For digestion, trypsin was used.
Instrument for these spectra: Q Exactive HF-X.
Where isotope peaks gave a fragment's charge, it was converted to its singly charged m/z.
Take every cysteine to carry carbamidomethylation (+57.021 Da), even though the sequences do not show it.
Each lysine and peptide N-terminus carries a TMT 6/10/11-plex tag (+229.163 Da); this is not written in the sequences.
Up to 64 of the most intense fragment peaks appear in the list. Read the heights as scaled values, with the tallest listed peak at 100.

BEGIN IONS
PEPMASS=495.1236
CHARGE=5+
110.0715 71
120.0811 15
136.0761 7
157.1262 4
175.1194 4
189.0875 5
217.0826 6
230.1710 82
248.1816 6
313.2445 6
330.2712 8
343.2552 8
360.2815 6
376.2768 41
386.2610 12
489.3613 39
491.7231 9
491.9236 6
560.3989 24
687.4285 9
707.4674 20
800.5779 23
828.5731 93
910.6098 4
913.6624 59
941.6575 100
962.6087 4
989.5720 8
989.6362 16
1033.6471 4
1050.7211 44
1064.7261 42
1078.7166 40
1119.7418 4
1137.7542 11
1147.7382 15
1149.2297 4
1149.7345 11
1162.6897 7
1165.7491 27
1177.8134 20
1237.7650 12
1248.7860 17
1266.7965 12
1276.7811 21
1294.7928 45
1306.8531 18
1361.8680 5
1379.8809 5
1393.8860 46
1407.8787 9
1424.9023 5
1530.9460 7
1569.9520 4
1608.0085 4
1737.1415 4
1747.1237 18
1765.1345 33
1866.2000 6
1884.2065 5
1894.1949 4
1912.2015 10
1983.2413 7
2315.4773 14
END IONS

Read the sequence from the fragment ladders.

Precursor record: m/z 495.1236 | charge 5+ | neutral mass 2470.582 Da.

From a start of water plus a proton (19.018), the y ions read from the C-terminal end:
y1 376.2768: +357.2590 = K(+229.16)
y2 489.3613: +113.0845 = L/I
y3 560.3989: +71.0376 = A
y4 707.4674: +147.0685 = F
y5 1064.7261: +357.2587 = K(+229.16)
y6 1177.8134: +113.0873 = L/I
y7 1306.8531: +129.0397 = E
y8 1393.8860: +87.0329 = S
y9 1530.9460: +137.0600 = H
The whole peptide (MH+) lies 940.64 above the last y ion, matching an unresolved gap

For the b series, read from the N-terminus and start from a proton (1.007):
b1 343.2552: +342.2479 = L/I with the terminal +229.16
b3 828.5731: +485.3179 = possibly K(+229.16) + Q
b4 941.6575: +113.0844 = L/I
b5 1078.7166: +137.0591 = H
b6 1165.7491: +87.0325 = S
b7 1294.7928: +129.0437 = E
b8 1407.8787: +113.0859 = L/I
b9 1765.1345: +357.2558 = K(+229.16)
b10 1912.2015: +147.0670 = F
b11 1983.2413: +71.0398 = A
Gap from the last b ion to MH+ - H2O: 470.34 = possibly K(+229.16) + L/I

Reading, N- to C-terminus: L[485.3179 Da]LHSELKFALK (unresolved stretches are given as masses). L = Leu or Ile.

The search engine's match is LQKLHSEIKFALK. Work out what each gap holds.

The gap of 485.3179 is QK(tmt), calculated 485.316.
Calculated mass 2470.581 Da; observed 2470.582 Da.

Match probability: 99%
Peaks accounted for: 376.2768: y1 +K; 489.3613: y2 +L; 560.3989: y3 +A; 707.4674: y4 +F; 1064.7261: y5 +K; 1177.8134: y6 +I; 1306.8531: y7 +E; 1393.8860: y8 +S; 1530.9460: y9 +H; 343.2552: b1 +L; 828.5731: b3 +QK; 941.6575: b4 +L; 1078.7166: b5 +H; 1165.7491: b6 +S; 1294.7928: b7 +E; 1407.8787: b8 +I; 1765.1345: b9 +K; 1912.2015: b10 +F; 1983.2413: b11 +A; 1147.7382: b6-H2O; 1276.7811: b7-H2O; 1747.1237: b9-H2O; 1894.1949: b10-H2O; 800.5779: a3; 913.6624: a4; 1050.7211: a5; 1137.7542: a6; 1266.7965: a7; 1379.8809: a8; 1737.1415: a9; 1884.2065: a10; 491.7231: precursor-NH3 5+; 189.0875: int(SE-CO); 217.0826: int(SE); 687.4285: int(SEIK); 110.0715: H immonium; 120.0811: F immonium; 230.1710: tag ion; 491.9236: precursor-NH3 5+ 13C